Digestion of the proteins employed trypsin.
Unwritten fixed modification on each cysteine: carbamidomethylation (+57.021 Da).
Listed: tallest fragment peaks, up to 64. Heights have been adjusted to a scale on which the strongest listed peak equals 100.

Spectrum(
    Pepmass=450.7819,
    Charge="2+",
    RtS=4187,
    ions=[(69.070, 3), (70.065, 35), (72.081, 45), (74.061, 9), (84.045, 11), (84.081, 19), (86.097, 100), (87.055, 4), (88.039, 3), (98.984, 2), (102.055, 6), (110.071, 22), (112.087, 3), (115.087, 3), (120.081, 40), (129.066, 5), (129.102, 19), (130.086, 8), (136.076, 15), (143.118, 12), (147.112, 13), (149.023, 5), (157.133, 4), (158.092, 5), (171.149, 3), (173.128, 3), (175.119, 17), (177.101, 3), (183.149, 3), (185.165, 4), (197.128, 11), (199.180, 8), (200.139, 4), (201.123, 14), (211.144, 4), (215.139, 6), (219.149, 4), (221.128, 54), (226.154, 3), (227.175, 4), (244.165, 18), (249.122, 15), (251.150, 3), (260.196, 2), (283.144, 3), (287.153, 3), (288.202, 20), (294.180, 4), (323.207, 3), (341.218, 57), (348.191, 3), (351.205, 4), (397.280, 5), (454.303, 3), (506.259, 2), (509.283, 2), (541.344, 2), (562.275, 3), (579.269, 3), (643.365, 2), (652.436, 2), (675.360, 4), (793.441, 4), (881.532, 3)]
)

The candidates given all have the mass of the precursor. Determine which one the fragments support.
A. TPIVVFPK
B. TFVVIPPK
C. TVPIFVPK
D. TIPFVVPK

TFVVIPPK, labeled B. A count of matched b and y ions gives 2 for A, 7 for B, 3 for C and 3 for D.

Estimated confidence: 0.99
Matched peaks: y1 (147.112) | y2 (244.165) | y3 (341.218) | y4 (454.303) | y6 (652.436) | b2 (249.122) | b3 (348.191) | y1-H2O (129.102) | y1-NH3 (130.086) | y2-H2O (226.154) | y3-H2O (323.207) | a1 (74.061) | a2 (221.128) | internal IP-CO (183.149) | internal IP (211.144) | imm P (70.065) | imm V (72.081) | imm K-NH3 (84.081) | imm L/I (86.097) | imm F (120.081)